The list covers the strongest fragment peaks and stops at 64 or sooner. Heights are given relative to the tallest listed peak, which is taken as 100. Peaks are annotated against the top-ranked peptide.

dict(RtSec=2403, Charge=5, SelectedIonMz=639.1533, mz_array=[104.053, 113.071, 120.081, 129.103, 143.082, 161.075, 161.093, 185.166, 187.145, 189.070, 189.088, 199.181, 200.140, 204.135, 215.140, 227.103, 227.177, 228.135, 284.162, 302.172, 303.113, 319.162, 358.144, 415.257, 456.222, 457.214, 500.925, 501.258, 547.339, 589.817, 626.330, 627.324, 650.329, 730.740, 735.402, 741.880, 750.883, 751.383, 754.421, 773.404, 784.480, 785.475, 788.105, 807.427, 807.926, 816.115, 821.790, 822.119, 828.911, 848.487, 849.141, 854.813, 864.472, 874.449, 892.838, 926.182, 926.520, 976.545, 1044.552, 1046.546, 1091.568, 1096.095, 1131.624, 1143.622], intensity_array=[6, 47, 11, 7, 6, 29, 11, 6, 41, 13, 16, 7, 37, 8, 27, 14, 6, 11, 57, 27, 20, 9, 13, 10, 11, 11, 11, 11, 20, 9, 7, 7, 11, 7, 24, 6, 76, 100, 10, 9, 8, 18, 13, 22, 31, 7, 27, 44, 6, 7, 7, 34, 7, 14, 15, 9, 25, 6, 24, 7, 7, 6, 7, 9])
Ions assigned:
  547.339 y4
  735.402 y6
  848.487 y7
  976.545 y8
  1091.568 y9
  730.740 y19³⁺
  754.421 y20³⁺
  788.105 y21³⁺
  821.790 y22³⁺
  854.813 y23³⁺
  926.182 y25³⁺
  189.070 b2
  303.113 b3
  129.103 y1-H2O
  161.075 a2
  284.162 int VTT-H2O
  302.172 int VTT
  415.257 int TIVT
  104.053 Imm-M
  120.081 Imm-F
  822.119 y22³⁺ 13C
  926.520 y25³⁺ 13C
Ranked matches:
  GMNITIVTTATTDKEGKLLLDQLGMPFRK (prob. 0.90)
Calculated monoisotopic mass: 3190.7094 Da; Cleavages seen: 13 of 28; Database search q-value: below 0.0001; Protein: Large ribosomal subunit protein uL5 (rplE, Q72CG8); Protein positions: 151-179; Residues whose order the peaks leave open: G1-M2, T5-I6, T11-L20, G24-M25, P26-K29

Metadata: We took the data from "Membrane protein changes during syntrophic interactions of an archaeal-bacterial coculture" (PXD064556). Species in the dataset: Nitratidesulfovibrio vulgaris str. Hildenborough and Methanococcus maripaludis S2. The sample: material: whole cells; medium: CCMA medium, anaerobic, 37 °C; time: stationary phase. Cleaved with trypsin. Tandem mass spectra were obtained on Orbitrap Exploris 480 by means of HCD fragmentation.